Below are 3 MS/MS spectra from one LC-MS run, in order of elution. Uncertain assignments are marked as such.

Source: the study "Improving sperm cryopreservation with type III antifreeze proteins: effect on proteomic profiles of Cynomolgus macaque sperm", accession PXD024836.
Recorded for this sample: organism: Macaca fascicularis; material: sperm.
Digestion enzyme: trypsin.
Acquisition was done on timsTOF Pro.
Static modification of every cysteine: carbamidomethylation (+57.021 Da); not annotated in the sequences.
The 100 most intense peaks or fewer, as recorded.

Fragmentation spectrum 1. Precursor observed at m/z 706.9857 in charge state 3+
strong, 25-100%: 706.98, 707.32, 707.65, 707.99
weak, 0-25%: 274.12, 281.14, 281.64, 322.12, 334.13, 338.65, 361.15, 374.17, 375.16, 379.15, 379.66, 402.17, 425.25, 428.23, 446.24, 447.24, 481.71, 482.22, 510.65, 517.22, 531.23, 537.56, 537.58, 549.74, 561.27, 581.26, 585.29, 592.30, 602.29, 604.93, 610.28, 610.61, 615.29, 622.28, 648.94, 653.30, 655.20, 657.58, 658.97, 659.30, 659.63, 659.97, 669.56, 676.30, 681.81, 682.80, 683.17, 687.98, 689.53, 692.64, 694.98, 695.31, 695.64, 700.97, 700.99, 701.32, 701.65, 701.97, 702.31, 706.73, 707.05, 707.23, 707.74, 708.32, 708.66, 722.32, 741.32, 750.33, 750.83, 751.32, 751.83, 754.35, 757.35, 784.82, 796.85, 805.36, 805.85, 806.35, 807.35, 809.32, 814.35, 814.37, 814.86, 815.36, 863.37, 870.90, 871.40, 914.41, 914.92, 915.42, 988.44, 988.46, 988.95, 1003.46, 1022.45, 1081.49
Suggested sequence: GSFSIQHTYHVDAN[Deamidated]DRDR (prob. 98%)
Precursor mass error: -7.6 ppm
Fragment ions:
  274.12 b3-18
  281.14 y4^2
  281.64 y4^2 iso1
  338.65 y5^2
  361.15 b4-18
  374.17 y6^2
  379.15 b4
  428.23 y3-18
  446.24 y3
  549.74 y9^2
  561.27 y4
  602.29 b6-18
  622.28 y10-18^2
  658.97 y16^3
  659.30 y16^3 iso1
  676.30 y5
  681.81 y11^2
  687.98 y17^3
  700.99 prec-18^3
  701.32 prec-18^3 iso1
  701.65 prec-18^3 iso2
  706.98 prec^3
  707.32 prec^3 iso1
  707.65 prec^3 iso2
  707.99 prec^3 iso3
  722.32 b13^2
  741.32 y12-18^2
  750.33 y12^2
  750.83 y12^2 iso1
  757.35 b7
  805.36 y13-18^2
  805.85 y13-17^2
  806.35 y13-17^2 iso1
  814.35 y13^2
  814.86 y13^2 iso1
  815.36 y13^2 iso2
  870.90 y14^2
  871.40 y14^2 iso1
  914.41 y15^2
  1003.46 b9-18
  1022.45 y17-18^2

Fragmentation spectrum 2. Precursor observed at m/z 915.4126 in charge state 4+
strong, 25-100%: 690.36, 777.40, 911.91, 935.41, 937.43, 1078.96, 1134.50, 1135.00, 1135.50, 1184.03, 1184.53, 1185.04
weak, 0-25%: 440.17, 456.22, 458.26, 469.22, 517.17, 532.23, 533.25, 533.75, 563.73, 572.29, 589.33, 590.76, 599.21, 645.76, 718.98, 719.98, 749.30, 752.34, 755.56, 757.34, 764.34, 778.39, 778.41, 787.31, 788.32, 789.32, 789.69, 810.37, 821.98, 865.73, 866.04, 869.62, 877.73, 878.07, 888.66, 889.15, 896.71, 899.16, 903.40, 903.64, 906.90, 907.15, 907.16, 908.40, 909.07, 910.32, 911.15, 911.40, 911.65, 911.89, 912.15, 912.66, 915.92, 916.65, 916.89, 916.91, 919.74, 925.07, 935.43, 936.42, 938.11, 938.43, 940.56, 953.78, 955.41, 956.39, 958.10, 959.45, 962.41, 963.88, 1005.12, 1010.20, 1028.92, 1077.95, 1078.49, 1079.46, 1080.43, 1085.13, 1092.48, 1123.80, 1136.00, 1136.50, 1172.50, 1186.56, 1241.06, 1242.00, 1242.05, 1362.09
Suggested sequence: no peptide assigned

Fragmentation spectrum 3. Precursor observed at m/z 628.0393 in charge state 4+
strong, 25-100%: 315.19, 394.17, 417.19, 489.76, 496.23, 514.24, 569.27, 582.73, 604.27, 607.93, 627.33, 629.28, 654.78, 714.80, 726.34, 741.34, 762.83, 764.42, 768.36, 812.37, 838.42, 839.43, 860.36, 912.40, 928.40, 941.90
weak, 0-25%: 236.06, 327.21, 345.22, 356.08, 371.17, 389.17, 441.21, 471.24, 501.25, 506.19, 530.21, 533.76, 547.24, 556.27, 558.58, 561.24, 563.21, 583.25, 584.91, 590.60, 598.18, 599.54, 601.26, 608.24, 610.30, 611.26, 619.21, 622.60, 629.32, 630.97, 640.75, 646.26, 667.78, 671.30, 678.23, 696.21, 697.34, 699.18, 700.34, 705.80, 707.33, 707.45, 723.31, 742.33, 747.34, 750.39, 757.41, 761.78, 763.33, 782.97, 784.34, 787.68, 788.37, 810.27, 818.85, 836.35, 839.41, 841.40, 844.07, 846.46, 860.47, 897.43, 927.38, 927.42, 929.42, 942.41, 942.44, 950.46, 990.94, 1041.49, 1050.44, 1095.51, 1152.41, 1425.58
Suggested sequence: IPSITDPNFIN[Ammonia-loss]NCLDAHNEWR (prob. 20%); else IPSITDPNFINN[Ammonia-loss]CLDAHNEWR (prob. 15%)
Same sequence; the site is what is uncertain.
Fragment ions (top candidate):
  371.17 y5^2
  604.27 y4
  741.34 y5
  762.83 y12^2
  763.33 y12^2 iso1
  812.37 y6
  836.35 y13^2
  838.42 b8
  839.43 b8 iso1
  927.38 y7
  941.90 y15^2
  942.41 y15^2 iso1